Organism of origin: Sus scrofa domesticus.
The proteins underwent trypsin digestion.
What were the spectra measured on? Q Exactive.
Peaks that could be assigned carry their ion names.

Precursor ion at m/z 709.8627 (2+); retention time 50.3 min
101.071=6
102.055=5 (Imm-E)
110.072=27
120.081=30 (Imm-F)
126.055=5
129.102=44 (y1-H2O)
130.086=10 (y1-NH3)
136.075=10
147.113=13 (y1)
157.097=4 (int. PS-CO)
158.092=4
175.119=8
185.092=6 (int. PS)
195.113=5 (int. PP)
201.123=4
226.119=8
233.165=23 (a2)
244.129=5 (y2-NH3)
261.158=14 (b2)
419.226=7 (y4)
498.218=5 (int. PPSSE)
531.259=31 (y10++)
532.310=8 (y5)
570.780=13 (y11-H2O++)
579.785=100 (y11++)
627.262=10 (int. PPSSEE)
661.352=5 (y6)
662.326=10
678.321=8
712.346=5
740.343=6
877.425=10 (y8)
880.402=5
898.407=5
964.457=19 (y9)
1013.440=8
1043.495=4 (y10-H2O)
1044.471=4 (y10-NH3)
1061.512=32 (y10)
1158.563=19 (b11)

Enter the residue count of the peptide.
The peptide is 13 residues long.

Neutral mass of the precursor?
Applying (m/z − 1.00728) × 2 yields 1417.711 Da.

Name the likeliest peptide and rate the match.
LFPPSSEELGTNK
Confidence in the match: 99%
Other contenders: nothing close